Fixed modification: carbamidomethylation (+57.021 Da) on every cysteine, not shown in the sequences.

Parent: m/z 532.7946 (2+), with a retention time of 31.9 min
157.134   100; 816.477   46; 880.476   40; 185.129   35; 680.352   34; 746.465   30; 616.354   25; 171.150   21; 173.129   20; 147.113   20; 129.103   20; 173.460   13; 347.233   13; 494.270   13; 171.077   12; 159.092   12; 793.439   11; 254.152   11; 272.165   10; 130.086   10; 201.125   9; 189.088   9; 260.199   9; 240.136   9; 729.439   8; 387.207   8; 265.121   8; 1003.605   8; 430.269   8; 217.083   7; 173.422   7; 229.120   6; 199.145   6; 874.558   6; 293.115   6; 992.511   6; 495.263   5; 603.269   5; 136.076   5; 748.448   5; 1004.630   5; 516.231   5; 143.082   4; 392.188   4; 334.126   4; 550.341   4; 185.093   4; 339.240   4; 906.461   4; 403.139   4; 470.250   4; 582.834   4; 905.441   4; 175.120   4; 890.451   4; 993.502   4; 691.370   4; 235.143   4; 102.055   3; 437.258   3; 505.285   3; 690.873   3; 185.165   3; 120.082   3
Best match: ALSLWM[Oxidation]SIK
Confidence: 50%
Not ruled out: ALSIWM[Oxidation]SIK - 50%
Marked peaks (best match):
* 129.103 = y1-H2O
* 130.086 = y1-NH3
* 147.113 = y1
* 157.134 = a2
* 159.092 = imm. W
* 173.129 = LS-CO internal
* 185.129 = b2
* 201.125 = LS internal
* 254.152 = b3-H2O
* 260.199 = y2
* 272.165 = b3
* 334.126 = WM[Oxidation] internal
* 347.233 = y3
* 387.207 = SLW internal
* 430.269 = y4-CH4SO
* 494.270 = y4
* 616.354 = y5-CH4SO
* 680.352 = y5
* 729.439 = y6-CH4SO
* 793.439 = y6
* 816.477 = y7-CH4SO
* 880.476 = y7
Apparently also in the isolation window: VVEYVEKPVIVYR, 3+, precursor 531.64. Ions: y1 175.120, b2 199.145, y3 437.258, y4 550.341, y6 746.465, y7 874.558, y8 1003.605

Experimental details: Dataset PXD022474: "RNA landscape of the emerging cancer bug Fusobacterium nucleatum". Organism(s): Fusobacterium nucleatum subsp. nucleatum ATCC 23726. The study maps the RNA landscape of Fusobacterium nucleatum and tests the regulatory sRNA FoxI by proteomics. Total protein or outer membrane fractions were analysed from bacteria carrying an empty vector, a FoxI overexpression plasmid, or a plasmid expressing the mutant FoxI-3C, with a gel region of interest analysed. Recorded for this sample: strain: ATCC 23726. The enzyme used for digestion was trypsin. Measured on Orbitrap Fusion (HCD).